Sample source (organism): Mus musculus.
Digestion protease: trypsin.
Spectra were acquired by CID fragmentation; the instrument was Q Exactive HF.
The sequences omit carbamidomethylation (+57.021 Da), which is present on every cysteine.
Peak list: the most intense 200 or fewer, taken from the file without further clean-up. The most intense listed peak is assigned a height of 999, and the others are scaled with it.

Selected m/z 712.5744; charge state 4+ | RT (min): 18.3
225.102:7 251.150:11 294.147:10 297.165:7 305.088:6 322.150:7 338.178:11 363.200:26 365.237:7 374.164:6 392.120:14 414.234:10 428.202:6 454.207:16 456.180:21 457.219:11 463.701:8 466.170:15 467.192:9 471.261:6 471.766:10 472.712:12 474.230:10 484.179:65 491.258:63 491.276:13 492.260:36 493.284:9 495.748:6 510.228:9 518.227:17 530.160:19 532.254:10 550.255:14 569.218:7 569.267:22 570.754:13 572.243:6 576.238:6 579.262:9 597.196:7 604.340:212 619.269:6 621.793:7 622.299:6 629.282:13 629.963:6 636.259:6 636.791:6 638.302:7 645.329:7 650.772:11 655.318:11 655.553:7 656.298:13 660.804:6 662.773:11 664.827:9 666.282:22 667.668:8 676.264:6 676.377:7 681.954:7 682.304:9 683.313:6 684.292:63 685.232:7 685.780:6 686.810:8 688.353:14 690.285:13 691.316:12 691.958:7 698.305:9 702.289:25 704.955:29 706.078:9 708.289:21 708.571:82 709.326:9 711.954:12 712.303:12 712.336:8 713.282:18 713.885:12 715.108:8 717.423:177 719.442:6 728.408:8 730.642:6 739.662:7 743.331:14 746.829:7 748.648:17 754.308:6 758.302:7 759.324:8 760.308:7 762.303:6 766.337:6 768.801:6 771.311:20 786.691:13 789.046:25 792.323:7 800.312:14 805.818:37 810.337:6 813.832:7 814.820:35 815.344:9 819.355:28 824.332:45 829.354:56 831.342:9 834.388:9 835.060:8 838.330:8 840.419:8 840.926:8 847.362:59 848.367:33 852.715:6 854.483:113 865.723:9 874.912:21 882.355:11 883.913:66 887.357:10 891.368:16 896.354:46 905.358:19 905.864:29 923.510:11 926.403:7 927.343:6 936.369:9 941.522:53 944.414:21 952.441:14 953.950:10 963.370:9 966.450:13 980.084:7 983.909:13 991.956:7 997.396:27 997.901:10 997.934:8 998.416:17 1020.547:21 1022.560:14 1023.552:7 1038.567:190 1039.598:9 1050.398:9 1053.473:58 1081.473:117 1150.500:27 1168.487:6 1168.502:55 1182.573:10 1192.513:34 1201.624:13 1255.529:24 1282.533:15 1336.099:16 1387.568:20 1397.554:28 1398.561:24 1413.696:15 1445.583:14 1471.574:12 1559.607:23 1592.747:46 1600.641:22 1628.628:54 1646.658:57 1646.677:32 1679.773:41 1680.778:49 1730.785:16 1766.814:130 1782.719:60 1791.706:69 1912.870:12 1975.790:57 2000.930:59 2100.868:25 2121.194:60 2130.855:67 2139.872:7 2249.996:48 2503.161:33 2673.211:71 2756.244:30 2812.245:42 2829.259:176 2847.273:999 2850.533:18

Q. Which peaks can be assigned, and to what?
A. 363.20 y(3) +STR, 491.26 y(4) +Q, 604.34 y(5) +L, 717.42 y(6) +L, 854.48 y(7) +H, 941.52 y(8) +S, 471.26 y(8)^2, 1038.57 y(9) +P, 1201.62 y(10) +Y, 688.35 y(12)^2 +SS, 1592.75 y(14) +CG, 1679.77 y(15) +S, 1766.81 y(16) +S, 883.91 y(16)^2, 952.44 y(17)^2 +H, 2000.93 y(18) +P, 1182.57 y(21)^2 +LSY, 834.39 y(22)^3 +H, 484.18 b(5), 684.29 b(7) +LS, 847.36 b(8) +Y, 944.41 b(9) +P, 472.71 b(9)^2, 1081.47 b(10) +H, 1168.50 b(11) +S, 1255.53 b(12) +S, 708.29 b(13)^2 +C, 1559.61 b(15) +GS, 1646.66 b(16) +S, 905.36 b(17)^2 +Y, 636.26 b(18)^3 +P, 997.40 b(19)^2 +S, 2130.86 b(20) +H, 748.65 b(21)^3 +L, 2673.21 b(25), 474.23 y(4)-NH3, 923.51 y(8)-H2O, 1020.55 y(9)-H2O, 874.91 y(16)-H2O^2, 991.96 y(18)-H2O^2, 466.17 b(5)-H2O, 579.26 b(6)-H2O, 666.28 b(7)-H2O, 829.35 b(8)-H2O, 926.40 b(9)-H2O, 463.70 b(9)-H2O^2, 1150.50 b(11)-H2O, 619.27 b(12)-H2O^2, 1397.55 b(13)-H2O, 771.31 b(15)-H2O^2, 1628.63 b(16)-H2O, 814.82 b(16)-H2O^2, 1791.71 b(17)-H2O, 896.35 b(17)-H2O^2, 1975.79 b(19)-H2O, 656.30 a(7), 1053.47 a(10), 2847.27 precursor, 251.15 int HL, 322.15 int PHS, 392.12 int SSCG, 569.22 int PHSSC, 676.38 int PSHLLQ, 492.26 y(4) 13C, 848.37 b(8) 13C, 905.86 b(17)^2 13C, 997.90 b(19)^2 13C, 1398.56 b(13)-H2O 13C, 1680.78 y(15) 13C

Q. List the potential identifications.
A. SSGDHLSYPHSSCGSSYPSHLLQSTR
Estimated confidence: high